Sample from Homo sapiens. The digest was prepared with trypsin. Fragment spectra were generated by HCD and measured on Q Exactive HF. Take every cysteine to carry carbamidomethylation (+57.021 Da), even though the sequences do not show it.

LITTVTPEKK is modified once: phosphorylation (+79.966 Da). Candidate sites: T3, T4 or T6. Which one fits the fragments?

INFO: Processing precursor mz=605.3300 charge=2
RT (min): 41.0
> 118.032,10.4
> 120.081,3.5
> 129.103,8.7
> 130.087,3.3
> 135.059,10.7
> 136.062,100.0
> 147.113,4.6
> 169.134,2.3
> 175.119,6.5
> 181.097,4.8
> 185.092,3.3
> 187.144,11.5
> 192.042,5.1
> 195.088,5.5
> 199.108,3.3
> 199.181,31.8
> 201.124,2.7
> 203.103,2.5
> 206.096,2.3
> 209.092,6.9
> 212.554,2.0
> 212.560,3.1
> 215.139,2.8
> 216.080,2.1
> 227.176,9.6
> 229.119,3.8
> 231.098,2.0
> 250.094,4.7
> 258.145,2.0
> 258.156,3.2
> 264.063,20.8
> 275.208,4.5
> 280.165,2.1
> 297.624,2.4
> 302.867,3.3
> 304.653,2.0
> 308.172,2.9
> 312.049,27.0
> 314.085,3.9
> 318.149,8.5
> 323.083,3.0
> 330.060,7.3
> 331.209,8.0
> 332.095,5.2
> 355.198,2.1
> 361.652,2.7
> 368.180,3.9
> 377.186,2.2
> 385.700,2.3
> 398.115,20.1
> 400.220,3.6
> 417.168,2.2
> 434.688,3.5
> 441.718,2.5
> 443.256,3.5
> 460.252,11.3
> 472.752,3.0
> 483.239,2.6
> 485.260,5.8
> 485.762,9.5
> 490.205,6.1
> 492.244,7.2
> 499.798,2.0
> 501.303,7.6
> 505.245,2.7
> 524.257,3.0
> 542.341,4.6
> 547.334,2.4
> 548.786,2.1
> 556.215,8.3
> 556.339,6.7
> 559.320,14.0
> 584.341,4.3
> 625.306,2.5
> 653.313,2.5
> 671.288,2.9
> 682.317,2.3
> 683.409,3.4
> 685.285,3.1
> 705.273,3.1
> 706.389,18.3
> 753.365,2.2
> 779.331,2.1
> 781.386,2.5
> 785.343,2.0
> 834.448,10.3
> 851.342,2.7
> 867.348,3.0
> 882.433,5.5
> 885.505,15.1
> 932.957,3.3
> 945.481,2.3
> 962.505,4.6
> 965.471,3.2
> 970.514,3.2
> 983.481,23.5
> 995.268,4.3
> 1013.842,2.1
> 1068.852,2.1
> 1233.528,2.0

Take y5 at 682.317 and y6 at 781.386: this evidence fits T6 and not T4. T6 fits y7++ at 441.718, y6 at 781.386 and y7 at 882.433; the alternative, T3, fails to. The answer is T6, corresponding to LITTVT(+79.97)PEKK.

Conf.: near certain, 99%
Fragment annotation: 129.103 is y1-H2O; 130.087 is y1-NH3; 147.113 is y1; 199.181 is a2; 227.176 is b2; 275.208 is y2; 355.198 is int PEK; 441.718 is y7++; 443.256 is y8-H3PO4++; 483.239 is y8-H2O++; 492.244 is y8++; 499.798 is y9-H3PO4++; 501.303 is y4; 548.786 is y9++; 556.339 is precursor-H3PO4++; 584.341 is y5-H3PO4; 682.317 is y5; 683.409 is y6-H3PO4; 781.386 is y6; 882.433 is y7; 885.505 is y8-H3PO4; 965.471 is y8-H2O; 983.481 is y8